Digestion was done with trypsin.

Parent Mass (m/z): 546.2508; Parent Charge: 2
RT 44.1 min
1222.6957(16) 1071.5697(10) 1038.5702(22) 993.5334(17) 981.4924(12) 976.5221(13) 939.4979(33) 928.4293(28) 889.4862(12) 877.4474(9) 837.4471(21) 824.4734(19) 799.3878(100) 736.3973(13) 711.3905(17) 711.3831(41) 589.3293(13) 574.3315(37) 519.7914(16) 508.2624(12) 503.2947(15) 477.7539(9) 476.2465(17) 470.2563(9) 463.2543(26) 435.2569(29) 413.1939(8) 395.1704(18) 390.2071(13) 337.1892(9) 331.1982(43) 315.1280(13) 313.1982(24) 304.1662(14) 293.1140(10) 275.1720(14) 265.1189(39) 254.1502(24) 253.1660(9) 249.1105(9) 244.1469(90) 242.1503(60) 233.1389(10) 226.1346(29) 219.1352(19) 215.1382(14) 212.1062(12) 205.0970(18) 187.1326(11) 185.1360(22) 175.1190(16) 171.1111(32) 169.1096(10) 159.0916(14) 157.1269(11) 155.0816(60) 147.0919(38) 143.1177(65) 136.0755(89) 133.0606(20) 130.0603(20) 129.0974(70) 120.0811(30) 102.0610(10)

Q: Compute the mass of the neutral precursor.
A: From (m/z − 1.00728) × 2 we get 1090.487 Da.

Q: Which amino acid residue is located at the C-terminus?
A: Arginine (R)

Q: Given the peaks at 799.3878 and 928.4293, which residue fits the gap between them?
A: Subtraction gives 129.0415, which matches the residue mass of glutamate (E) (129.0426).

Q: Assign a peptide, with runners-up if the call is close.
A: YESGFFWR
Chance of being right: 95%

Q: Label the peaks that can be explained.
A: y6 (799.3878); imm(Y) (136.0755); a2 (265.1189); imm(F) (120.0811); y7 (928.4293); y1 (175.1190); imm(W) (159.0916); y3 (508.2624); b2 (293.1140)

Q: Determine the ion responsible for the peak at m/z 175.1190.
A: For m/z 175.1190, the assignment is y1: the last residue (R), charge 1+.